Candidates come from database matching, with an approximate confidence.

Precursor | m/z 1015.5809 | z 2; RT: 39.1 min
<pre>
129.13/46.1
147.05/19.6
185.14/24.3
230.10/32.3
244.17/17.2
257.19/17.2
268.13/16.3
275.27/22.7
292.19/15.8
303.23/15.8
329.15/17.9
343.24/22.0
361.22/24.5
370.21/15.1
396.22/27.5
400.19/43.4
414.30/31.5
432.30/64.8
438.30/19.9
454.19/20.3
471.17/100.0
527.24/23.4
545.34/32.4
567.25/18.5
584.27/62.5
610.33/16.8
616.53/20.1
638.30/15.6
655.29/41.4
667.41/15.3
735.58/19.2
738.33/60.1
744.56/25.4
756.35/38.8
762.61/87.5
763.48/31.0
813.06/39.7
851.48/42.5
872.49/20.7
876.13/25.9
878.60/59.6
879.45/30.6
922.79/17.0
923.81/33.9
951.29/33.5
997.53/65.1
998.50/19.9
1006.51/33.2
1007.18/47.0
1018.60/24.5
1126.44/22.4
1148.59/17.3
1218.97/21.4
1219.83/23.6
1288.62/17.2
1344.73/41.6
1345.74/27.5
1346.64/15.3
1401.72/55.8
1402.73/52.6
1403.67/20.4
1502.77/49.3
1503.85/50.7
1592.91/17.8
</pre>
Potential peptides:
- LATQLTGPVMPIRN[Deamidated]VYKK	80%
- LATQLTGPVMPIRNVYKK at M+1	10%
Protein match: Large ribosomal subunit protein eL13 (Rpl13, P47963)
Residues: 146-163
Species: Mus musculus
Peak annotations, taking the likeliest candidate:
<pre>
129.13/46.1 <y1-H2O>
147.05/19.6 <y1>
185.14/24.3 <b2>
230.10/32.3 <unassigned>
244.17/17.2 <unassigned>
257.19/17.2 <y2-H2O>
268.13/16.3 <b3-H2O>
275.27/22.7 <y2>
292.19/15.8 <unassigned>
303.23/15.8 <unassigned>
329.15/17.9 <unassigned>
343.24/22.0 <unassigned>
361.22/24.5 <unassigned>
370.21/15.1 <unassigned>
396.22/27.5 <b4-H2O>
400.19/43.4 <unassigned>
414.30/31.5 <b4>
432.30/64.8 <unassigned>
438.30/19.9 <y3>
454.19/20.3 <unassigned>
471.17/100.0 <unassigned>
527.24/23.4 <b5>
545.34/32.4 <unassigned>
567.25/18.5 <unassigned>
584.27/62.5 <unassigned>
610.33/16.8 <b6-H2O>
616.53/20.1 <unassigned>
638.30/15.6 <unassigned>
655.29/41.4 <unassigned>
667.41/15.3 <b7-H2O>
735.58/19.2 <unassigned>
738.33/60.1 <unassigned>
744.56/25.4 <unassigned>
756.35/38.8 <unassigned>
762.61/87.5 <unassigned>
763.48/31.0 <unassigned>
813.06/39.7 <unassigned>
851.48/42.5 <unassigned>
872.49/20.7 <unassigned>
876.13/25.9 <unassigned>
878.60/59.6 <b16 2+>
879.45/30.6 <unassigned>
922.79/17.0 <unassigned>
923.81/33.9 <y16 2+>
951.29/33.5 <unassigned>
997.53/65.1 <unassigned>
998.50/19.9 <unassigned>
1006.51/33.2 <parent-H2O 2+>
1007.18/47.0 <unassigned>
1018.60/24.5 <y8>
1126.44/22.4 <unassigned>
1148.59/17.3 <unassigned>
1218.97/21.4 <unassigned>
1219.83/23.6 <unassigned>
1288.62/17.2 <unassigned>
1344.73/41.6 <unassigned>
1345.74/27.5 <unassigned>
1346.64/15.3 <unassigned>
1401.72/55.8 <unassigned>
1402.73/52.6 <unassigned>
1403.67/20.4 <unassigned>
1502.77/49.3 <unassigned>
1503.85/50.7 <y13>
1592.91/17.8 <b15>
</pre>

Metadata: Enzyme used for proteolysis: trypsin. Acquired on Orbitrap Fusion with HCD. Fragment masses are of low resolution, good to about 0.5 m/z.